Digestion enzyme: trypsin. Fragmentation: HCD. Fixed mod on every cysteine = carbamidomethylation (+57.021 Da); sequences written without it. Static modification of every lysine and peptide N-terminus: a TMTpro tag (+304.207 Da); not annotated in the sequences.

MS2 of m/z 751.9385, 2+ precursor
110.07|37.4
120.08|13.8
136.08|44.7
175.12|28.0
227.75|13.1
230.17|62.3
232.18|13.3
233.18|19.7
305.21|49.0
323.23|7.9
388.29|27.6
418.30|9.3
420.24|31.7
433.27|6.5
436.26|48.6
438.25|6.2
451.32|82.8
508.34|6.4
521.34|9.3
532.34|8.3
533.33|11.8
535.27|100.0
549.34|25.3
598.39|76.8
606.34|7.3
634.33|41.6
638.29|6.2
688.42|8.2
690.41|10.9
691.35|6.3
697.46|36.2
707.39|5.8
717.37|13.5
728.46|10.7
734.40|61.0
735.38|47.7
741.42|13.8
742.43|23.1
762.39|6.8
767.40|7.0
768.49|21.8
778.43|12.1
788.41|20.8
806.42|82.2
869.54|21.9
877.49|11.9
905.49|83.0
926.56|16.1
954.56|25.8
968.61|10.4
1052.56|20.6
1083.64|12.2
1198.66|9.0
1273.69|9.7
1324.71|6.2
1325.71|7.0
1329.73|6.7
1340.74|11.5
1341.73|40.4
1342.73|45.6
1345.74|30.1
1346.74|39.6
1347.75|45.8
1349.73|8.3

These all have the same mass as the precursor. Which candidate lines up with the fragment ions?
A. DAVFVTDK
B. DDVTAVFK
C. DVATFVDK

DDVTAVFK, labeled B.

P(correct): 0.99
Labelled peaks: imm. F at 120.08; cleaved tag at 305.21; b(1) at 420.24; y(1) at 451.32; b(2) at 535.27; y(2) at 598.39; a(3) at 606.34; b(3) at 634.33; y(3) at 697.46; a(4) at 707.39; b(4)-H2O at 717.37; b(4) at 735.38; y(4) at 768.49; a(5) at 778.43; b(5)-H2O at 788.41; b(5) at 806.42; y(5) at 869.54; a(6) at 877.49; b(6) at 905.49; y(6) at 968.61; b(7) at 1052.56; y(7) at 1083.64